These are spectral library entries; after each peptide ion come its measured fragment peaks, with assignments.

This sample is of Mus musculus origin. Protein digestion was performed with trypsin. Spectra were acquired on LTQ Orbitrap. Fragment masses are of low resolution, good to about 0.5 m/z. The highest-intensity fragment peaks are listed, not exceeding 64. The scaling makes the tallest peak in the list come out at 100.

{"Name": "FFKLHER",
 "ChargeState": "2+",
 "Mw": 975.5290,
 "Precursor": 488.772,
 "mz": [175.0, 267.1, 268.2, 295.0, 304.1, 333.1, 341.6, 342.3, 375.2, 385.1, 400.2, 401.0, 415.2, 415.9, 417.2, 418.2, 421.9, 423.1, 425.6, 427.7, 429.5, 432.0, 440.1, 441.2, 442.1, 443.1, 444.1, 445.1, 451.3, 452.1, 453.1, 453.9, 454.9, 456.9, 458.2, 459.0, 460.1, 461.2, 462.0, 463.0, 464.4, 465.5, 466.4, 467.2, 468.2, 470.1, 471.2, 472.2, 473.8, 477.4, 479.0, 479.7, 480.3, 518.5, 536.3, 537.4, 554.3, 555.2, 612.9, 645.9, 673.5, 682.4, 683.4, 802.5],
 "intensity": [16, 43, 12, 10, 20, 14, 63, 19, 7, 6, 6, 14, 40, 22, 14, 7, 8, 15, 7, 8, 9, 9, 7, 74, 18, 16, 17, 7, 6, 7, 18, 9, 6, 9, 17, 21, 14, 9, 7, 7, 6, 8, 10, 11, 11, 55, 87, 18, 23, 9, 24, 49, 36, 8, 28, 9, 100, 32, 20, 7, 8, 74, 26, 13],
 "label": ["y1", "a2", "", "b2", "y2", "", "y5++", "", "", "", "", "", "y6++", "", "", "", "", "b3 or y3-H2O", "", "", "", "", "", "y3", "y3 iso1", "", "", "", "", "", "", "", "", "", "", "", "", "", "", "", "", "", "", "", "", "", "", "", "", "", "", "precursor-H2O++", "", "", "b4", "b4 iso1", "y4", "y4 iso1", "", "", "b5", "y5", "y5 iso1", "b6"]}
Match probability: 99%